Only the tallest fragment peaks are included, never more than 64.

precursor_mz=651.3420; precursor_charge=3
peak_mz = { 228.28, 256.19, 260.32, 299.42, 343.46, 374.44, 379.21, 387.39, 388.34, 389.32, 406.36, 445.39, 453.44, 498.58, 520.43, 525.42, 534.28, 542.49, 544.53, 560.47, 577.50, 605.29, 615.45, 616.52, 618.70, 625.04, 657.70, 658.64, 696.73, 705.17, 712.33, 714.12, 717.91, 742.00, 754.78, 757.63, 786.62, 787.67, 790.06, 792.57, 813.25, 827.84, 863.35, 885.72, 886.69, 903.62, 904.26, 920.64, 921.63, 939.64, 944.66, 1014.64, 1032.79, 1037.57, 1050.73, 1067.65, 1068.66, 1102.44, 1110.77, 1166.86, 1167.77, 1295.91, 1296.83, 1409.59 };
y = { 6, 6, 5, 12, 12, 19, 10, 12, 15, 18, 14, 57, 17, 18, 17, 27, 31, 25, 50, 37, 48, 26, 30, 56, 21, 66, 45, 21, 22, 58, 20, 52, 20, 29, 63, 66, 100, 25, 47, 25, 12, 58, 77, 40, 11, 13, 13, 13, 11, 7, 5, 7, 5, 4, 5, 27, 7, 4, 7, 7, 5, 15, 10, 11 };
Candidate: NLATAYD(cam)NFVELVANLK (likely)
Precursor neutral mass: 1951.004 Da
Fragment assignments: y7 = 786.62 | y15(2+) = 863.35 | b13(2+) = 754.78 | b12(2+) = 705.17 | y14(2+) = 827.84 | y4 = 445.39 | b6-18 = 616.52 | y5 = 544.53 | b14(2+) = 790.06 | y6 = 657.70 | y8 = 885.72 | b9(2+) = 534.28 | b9-18(2+) = 525.42 | b9 = 1067.65 | y7 13C = 787.67 | y6 13C = 658.64 | y3 = 374.44 | b5-18 = 453.44 | b8 = 920.64 | b16(2+) = 903.62 | b3 = 299.42 | y8 13C = 886.69 | b9 13C = 1068.66 | b10 = 1166.86 | b2 = 228.28 | y9 = 1032.79 | y2 = 260.32 | b10 13C = 1167.77 | b9-17 = 1050.73

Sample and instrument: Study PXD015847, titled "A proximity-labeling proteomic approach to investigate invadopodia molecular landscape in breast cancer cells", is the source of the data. Sampled organism(s): Homo sapiens. Sample conditions: strain: MDA-MB-231; material: cells; extract: avidin pulldown of biotinylated proteins. For digestion, trypsin was used. For these measurements the instrument was LTQ Orbitrap Velos. The fragment scans are low resolution (about ±0.5 m/z).